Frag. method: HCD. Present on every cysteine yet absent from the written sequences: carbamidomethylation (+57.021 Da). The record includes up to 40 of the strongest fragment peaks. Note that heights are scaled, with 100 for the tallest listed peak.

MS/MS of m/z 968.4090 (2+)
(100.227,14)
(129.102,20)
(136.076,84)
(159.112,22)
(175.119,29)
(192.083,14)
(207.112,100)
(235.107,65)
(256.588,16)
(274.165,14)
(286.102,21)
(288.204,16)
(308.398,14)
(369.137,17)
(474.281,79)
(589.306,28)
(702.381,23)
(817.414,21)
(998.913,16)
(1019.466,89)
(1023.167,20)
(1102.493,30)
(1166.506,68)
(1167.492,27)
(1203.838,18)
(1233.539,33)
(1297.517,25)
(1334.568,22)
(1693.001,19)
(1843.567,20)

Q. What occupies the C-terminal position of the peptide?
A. R = arginine.

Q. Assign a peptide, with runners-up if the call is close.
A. {"AYSDTTMM[Oxidation]SDDIDWLR": "probable, 95%"}

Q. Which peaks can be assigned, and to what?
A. Imm-Y (136.076) | y1 (175.119) | a2 (207.112) | b2 (235.107) | y2 (288.204) | y3 (474.281) | y4 (589.306) | y5 (702.381) | y6 (817.414) | y8 (1019.466) | y9 (1166.506)

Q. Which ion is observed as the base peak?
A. mz=207.112; ion=a2; description=the first 2 residues (AY), charge 1+, minus CO

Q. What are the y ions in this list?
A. y1, y2, y3, y4, y5, y6, y8 and y9.